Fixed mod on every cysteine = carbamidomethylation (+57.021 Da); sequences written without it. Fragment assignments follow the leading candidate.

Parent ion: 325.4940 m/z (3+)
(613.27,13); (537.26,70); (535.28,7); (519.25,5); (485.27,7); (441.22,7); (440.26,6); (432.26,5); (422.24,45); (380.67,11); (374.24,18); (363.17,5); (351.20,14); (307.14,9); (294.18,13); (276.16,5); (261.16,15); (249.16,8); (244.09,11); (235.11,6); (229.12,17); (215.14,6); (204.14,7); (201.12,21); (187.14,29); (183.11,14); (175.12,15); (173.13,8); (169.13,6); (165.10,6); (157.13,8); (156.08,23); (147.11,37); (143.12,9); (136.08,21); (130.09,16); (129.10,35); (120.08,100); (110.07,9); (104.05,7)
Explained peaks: [(110.07, "immonium H"), (120.08, "immonium F"), (175.12, "y1"), (187.14, "a2"), (215.14, "b2"), (307.14, "y5++"), (380.67, "y6++"), (441.22, "y3"), (613.27, "y5")]
Peptide call: TLFGDHER
Posterior probability: 0.98
Competing matches: n/a
Modifications: none | Theoretical neutral mass: 973.4617 Da | Explained intensity: 30% | Cleavages seen: 4 of 7 | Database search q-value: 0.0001 | Stretches of unproven order: T1-L2, G4-D5, H6-E7

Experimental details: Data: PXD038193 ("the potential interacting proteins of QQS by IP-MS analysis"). The specimen is from Arabidopsis thaliana. Sample details: material: anthers; time: flower stage 12-15; genotype: wild type; extract: anti-FLAG immunoprecipitation. Digested with trypsin. Instrument: LTQ, HCD.